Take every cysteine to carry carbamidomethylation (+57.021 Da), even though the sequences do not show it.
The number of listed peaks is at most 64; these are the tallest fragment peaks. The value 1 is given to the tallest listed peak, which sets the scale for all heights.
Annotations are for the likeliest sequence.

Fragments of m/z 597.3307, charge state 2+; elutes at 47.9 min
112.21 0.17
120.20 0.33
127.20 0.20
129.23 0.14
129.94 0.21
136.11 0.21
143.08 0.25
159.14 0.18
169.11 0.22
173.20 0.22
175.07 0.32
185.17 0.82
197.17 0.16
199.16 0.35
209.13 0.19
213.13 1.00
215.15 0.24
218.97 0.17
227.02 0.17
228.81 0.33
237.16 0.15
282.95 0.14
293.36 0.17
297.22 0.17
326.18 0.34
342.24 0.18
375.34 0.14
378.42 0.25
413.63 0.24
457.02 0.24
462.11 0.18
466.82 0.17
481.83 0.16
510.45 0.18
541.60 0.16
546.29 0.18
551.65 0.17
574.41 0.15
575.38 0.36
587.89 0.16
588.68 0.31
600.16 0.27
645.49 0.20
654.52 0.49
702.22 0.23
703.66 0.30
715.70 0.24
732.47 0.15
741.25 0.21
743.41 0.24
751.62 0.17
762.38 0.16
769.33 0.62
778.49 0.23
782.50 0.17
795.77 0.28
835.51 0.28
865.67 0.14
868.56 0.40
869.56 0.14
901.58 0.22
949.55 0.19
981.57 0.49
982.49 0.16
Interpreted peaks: 136.11 imm. Y; 175.07 y1+; 185.17 a2+; 213.13 b2+; 326.18 b3+; 588.68 precursor-H2O++; 769.33 y7+; 868.56 y8+; 869.56 y8+ iso1; 981.57 y9+; 982.49 y9+ iso1
Shortlist:
1) VLIVDGSATYR	99%
PTMs: none | Formula: C53H88N14O17 | Calculated monoisotopic mass: 1192.6452 Da | Error: +1.4 ppm | Explained intensity: 30%

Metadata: The sample was obtained from Methylorubrum extorquens PA1. Recorded for this sample: strain: PA1; material: bacterial cells. Digestion of the proteins employed trypsin. Instrument: Orbitrap Fusion; fragmentation: HCD. MS2 resolution: low (0.5 m/z tolerance).